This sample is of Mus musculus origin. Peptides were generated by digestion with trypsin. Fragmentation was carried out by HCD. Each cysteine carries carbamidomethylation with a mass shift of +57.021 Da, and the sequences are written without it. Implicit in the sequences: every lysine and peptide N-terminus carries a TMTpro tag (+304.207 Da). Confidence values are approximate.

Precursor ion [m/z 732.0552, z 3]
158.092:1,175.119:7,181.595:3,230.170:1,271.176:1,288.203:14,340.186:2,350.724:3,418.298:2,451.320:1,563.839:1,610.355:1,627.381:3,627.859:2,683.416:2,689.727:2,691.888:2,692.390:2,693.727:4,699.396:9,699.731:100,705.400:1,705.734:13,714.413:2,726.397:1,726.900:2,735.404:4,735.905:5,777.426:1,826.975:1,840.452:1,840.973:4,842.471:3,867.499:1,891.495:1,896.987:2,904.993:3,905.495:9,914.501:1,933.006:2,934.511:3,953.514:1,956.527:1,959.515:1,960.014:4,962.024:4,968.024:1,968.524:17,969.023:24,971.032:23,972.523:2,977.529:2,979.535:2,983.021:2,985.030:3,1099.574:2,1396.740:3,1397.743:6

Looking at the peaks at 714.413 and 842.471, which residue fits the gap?
Between the peaks lies a gap of 128.058, matching glutamine (Q), for which the residue mass is 128.059.

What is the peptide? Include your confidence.
LGS[Phospho]RPSIQEQSPLELR - 98%

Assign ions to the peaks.
158.092 (y_1-NH3), 175.119 (y_1), 271.176 (y_2-NH3), 288.203 (y_2), 340.186 (internal PLE), 350.724 (b_4-H3PO4(2+)), 418.298 (b_1), 610.355 (y_5-NH3), 627.381 (y_5), 627.859 (b_9-H3PO4(2+)), 691.888 (b_10-H3PO4(2+)), 692.390 (b_10-H3PO4(2+)+i), 699.396 (precursor-H3PO4(3+)), 714.413 (y_6), 735.404 (b_11-H3PO4(2+)), 735.905 (b_11-H3PO4(2+)+i), 842.471 (y_7), 904.993 (b_14-H3PO4(2+)), 1099.574 (y_9), 1396.740 (y_12)

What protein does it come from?
Xin actin-binding repeat-containing protein 1 (Xirp1, O70373), residues 203 to 218.

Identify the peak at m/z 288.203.
m/z 288.203 is labelled y_2, which refers to the last 2 residues (LR), charge 1+.